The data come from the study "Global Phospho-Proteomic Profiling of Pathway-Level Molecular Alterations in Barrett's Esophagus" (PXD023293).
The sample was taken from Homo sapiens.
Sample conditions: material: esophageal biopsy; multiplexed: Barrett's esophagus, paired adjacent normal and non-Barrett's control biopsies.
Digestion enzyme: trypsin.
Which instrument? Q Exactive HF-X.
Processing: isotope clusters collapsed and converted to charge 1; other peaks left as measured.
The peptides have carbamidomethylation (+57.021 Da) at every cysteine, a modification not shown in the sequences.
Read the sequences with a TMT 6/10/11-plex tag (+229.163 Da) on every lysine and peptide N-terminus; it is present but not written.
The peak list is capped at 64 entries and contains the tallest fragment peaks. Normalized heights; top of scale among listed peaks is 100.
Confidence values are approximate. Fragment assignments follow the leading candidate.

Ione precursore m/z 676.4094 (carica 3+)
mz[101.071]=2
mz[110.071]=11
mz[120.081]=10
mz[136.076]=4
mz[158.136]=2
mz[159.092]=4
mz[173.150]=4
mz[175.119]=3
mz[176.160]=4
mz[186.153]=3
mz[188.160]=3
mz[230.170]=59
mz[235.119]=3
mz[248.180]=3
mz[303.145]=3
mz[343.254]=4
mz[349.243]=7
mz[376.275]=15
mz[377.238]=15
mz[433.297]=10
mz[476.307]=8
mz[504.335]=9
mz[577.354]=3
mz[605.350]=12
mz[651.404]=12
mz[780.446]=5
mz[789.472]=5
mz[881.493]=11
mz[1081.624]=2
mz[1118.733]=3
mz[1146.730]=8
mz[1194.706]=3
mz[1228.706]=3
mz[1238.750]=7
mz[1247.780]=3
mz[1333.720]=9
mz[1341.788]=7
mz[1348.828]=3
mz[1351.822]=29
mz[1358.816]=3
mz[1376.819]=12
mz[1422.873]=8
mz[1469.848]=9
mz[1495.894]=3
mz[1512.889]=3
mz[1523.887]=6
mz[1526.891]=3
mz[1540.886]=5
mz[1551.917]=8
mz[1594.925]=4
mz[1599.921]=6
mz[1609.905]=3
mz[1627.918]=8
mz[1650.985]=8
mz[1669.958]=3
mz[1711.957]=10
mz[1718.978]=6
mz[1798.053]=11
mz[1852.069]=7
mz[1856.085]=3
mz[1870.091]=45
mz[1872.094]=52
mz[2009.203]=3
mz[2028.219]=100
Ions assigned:
230.170: intact tag
377.238: b1
376.275: y1
605.350: b3
651.404: y4
1376.819: b8
881.493: y6
120.081: Imm-F
433.297: y2
504.335: y3
1650.985: y11
1551.917: y10
476.307: b2
1422.873: y9
1146.730: b6
1238.750: y7
349.243: a1
1523.887: b9
789.472: b5
780.446: y5
1594.925: b10
1348.828: a8
1118.733: a6
1495.894: a9
1358.816: b8-18
1247.780: b7
577.354: a3
Putative peptide: FVEALKTEFAGK
Probability: 99%
PTMs: only the fixed ones; Monoisotopic mass: 2026.2071 Da; Backbone bonds with an ion: 10 of 11; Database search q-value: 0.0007